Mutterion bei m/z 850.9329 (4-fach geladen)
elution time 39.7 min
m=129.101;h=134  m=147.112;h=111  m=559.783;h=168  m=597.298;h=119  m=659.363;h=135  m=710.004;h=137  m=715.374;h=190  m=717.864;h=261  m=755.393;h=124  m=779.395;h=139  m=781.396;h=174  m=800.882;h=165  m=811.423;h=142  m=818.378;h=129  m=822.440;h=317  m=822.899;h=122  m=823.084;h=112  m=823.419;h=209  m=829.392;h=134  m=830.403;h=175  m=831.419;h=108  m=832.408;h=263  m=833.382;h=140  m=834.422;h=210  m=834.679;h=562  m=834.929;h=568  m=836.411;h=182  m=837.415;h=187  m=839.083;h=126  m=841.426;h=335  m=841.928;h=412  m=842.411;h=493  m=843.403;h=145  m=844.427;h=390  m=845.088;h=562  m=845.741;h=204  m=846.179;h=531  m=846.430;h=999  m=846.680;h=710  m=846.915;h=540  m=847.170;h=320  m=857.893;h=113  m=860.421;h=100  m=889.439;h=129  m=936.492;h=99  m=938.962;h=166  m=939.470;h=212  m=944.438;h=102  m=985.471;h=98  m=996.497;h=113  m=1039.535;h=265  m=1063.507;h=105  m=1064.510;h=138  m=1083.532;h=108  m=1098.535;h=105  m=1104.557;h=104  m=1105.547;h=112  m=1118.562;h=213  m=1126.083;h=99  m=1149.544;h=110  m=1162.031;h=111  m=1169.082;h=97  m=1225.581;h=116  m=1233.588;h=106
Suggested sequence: EQTSHQIIQQMSLSNKLEQNQLYGEVINK (probable)
Formula: C145H238N42O50S; Error: -2.0 ppm; Observed mass: 3399.702 Da; Residues the ladder does not order: E1-Q9, M11-L17, E18-Q21, G24-N28
Peak assignments: 846.430 -> precursor-H2O(4+), 846.680 -> precursor-NH3(4+), 822.440 -> y7, 1039.535 -> b18-H2O(2+), 717.864 -> y12(2+), 779.395 -> y20(3+), 659.363 -> y6, 129.101 -> y1-H2O, 597.298 -> b10(2+), 147.112 -> y1, 1233.588 -> b21(2+), 1104.557 -> y19(2+), 860.421 -> b22(3+)

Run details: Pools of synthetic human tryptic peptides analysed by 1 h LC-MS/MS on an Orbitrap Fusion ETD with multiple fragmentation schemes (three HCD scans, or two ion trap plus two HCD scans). The spectra were recorded with HCD fragmentation. Sample: chemically synthesised peptides.